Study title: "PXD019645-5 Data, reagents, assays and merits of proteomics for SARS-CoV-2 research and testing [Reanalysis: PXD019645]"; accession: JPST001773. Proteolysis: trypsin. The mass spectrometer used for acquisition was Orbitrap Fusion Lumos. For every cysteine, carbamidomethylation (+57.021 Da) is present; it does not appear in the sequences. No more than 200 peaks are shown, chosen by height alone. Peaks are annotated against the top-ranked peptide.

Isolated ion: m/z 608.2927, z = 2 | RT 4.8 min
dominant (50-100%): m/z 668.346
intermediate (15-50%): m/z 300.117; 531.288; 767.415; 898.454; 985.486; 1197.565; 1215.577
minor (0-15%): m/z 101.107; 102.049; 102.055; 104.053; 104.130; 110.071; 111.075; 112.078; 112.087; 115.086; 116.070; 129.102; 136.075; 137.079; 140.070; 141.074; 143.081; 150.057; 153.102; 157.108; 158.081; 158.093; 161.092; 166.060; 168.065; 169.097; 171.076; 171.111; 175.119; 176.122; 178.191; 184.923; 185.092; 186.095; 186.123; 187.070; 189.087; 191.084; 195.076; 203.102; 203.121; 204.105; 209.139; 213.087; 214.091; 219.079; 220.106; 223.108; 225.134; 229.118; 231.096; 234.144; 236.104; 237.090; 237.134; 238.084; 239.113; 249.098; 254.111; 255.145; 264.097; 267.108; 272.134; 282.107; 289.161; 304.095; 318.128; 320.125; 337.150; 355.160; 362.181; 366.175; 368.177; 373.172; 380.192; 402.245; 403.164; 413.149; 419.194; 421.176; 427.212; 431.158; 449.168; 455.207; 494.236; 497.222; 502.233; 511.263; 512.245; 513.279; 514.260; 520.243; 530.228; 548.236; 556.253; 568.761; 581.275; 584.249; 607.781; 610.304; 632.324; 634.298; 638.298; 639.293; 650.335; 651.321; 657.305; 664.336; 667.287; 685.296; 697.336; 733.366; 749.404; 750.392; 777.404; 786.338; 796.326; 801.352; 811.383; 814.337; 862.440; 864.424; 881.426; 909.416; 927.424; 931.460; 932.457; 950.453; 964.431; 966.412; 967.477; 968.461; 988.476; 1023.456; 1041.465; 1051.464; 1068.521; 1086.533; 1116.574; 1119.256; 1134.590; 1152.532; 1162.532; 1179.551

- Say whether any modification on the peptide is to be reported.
  None to report.

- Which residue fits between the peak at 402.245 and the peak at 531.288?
  The match is glutamate (E): gap 129.043, residue mass 129.043.

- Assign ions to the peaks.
  y5 668.346 | y6 767.415 | y8 985.486 | y4 531.288 | y7 898.454 | b3-H2O 300.117 | precursor 1215.577 | y3 402.245 | y9 1086.533 | b3 318.128 | b4-H2O 431.158 | y1 175.119 | imm(H) 110.071 | b2-H2O 213.087 | y5-NH3 651.321 | a2 203.102 | y2 289.161 | y8-H2O 967.477 | SM internal 219.079 | b4 449.168 | b2 231.096 | HE internal 267.108 | b6 685.296 | imm(M) 104.053 | b7-H2O 796.326 | y8-NH3 968.461 | SM-CO internal 191.084 | b6-H2O 667.287 | VH internal 237.134 | y2-NH3 272.134 | y6-NH3 750.392 | y9-H2O 1068.521 | a4 421.176 | a1 102.055 | b7 814.337 | y4-H2O 513.279 | a6 657.305 | y4-NH3 514.260 | b5 548.236 | b8-H2O 909.416 | b8-H2O(2+) 455.207 | HELN internal 494.236 | VHE internal 366.175 | b9 1041.465 | TSM internal 320.125 | b5-H2O 530.228 | HEL internal 380.192 | imm(R-NH3) 112.087 | a5 520.243 | b9-H2O 1023.456 | HE-CO internal 239.113 | HEL-H2O internal 362.181 | y5-H2O 650.335 | TS-H2O internal 171.076 | y7-NH3 881.426 | y1-NH3 158.093 | VH-CO internal 209.139 | MVH internal 368.177 | TS internal 189.087 | HE-H2O internal 249.098 | a7 786.338 | b8 927.424 | TSMV internal 419.194 | a2 iso1 204.105 | b2-H2O iso1 214.091 | y1 iso1 176.122 | TS-CO internal 161.092 | y6-H2O 749.404 | y1-H2O 157.108 | imm(H) iso1 111.075

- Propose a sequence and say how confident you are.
  1. ETSMVHELNR: 99%